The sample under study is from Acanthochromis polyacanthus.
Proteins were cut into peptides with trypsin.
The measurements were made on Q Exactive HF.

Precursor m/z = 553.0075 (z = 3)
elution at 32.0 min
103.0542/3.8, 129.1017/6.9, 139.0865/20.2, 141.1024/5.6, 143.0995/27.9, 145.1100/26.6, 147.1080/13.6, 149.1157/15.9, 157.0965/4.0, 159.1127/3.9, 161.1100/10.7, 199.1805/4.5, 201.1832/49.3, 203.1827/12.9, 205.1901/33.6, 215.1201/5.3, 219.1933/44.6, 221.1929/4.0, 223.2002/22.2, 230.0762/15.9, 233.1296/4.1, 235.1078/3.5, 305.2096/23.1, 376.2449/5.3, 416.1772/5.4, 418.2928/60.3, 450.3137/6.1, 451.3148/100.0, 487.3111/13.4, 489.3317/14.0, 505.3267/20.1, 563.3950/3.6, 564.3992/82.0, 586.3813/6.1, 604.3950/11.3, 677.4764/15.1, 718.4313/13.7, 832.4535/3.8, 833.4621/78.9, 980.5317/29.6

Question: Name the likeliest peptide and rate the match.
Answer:
1. (itraq8)-LSVNDFIIK(itraq8): 0.99

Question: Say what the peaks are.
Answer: 451.3148 -> y1 | 564.3992 -> y2 | 833.4621 -> b5 | 418.2928 -> b1 | 980.5317 -> b6 | 305.2096 -> whole tag | 505.3267 -> b2 | 230.0762 -> internal ND | 677.4764 -> y3 | 718.4313 -> b4 | 487.3111 -> b2-H2O | 604.3950 -> b3 | 586.3813 -> b3-H2O | 416.1772 -> internal SVND

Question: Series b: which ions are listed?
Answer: b1, b2, b3, b4, b5 and b6.